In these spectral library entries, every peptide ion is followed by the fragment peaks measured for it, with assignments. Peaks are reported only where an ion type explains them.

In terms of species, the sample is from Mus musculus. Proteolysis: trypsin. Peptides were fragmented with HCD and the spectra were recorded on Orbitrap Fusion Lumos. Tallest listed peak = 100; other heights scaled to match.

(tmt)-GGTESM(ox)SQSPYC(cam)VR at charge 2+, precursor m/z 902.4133
175.119 4 y1
230.170 4 whole tag
259.196 1 a1
274.187 1 y2
287.192 2 b1
417.191 1 y3-17
417.266 2 a3
434.218 1 y3
445.261 3 b3
546.309 2 a4
574.303 4 b4
633.340 3 a5
661.336 3 b5
677.308 3 y5-17
694.334 4 y5
744.372 2 b6-64
764.339 1 y6-17
781.365 2 y6
831.403 2 b7-64
870.414 100 precursor-64(2+)
909.422 4 y7
959.462 4 b8-64
979.426 1 y8-17
996.456 5 y8
1023.463 1 b8
1046.495 7 b9-64
1079.493 2 y9-64
1110.495 1 b9
1166.525 6 y10-64
1295.567 2 y11-64
1306.611 2 b11-64
1453.635 3 y13-64
1466.640 1 b12-64
Estimated confidence: 0.99

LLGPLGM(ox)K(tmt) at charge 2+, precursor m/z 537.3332
155.081 35 internal GP
171.113 2 internal LG
183.149 21 internal PL-28
199.180 23 a2
211.144 7 internal PL
227.175 7 b2
230.170 13 whole tag
268.166 13 internal LGP
284.197 4 b3
315.213 1 y4-64(2+)
325.187 4 internal GPLG
347.212 4 y4(2+)
353.255 5 a4
363.239 1 b4-18
363.740 9 y5-64(2+)
376.276 33 y1
381.250 2 b4
392.250 7 y6-64(2+)
395.738 32 y5(2+)
415.200 1 internal PLGM(ox)
424.249 12 y6(2+)
459.313 17 y2-64
516.334 100 y3-64
523.311 15 y2
562.322 2 y3-18
580.333 89 y3
629.418 35 y4-64
693.416 30 y4
726.471 14 y5-64
783.492 39 y6-64
790.469 5 y5
847.490 12 y6
896.575 2 y7-64
Estimated confidence: 0.99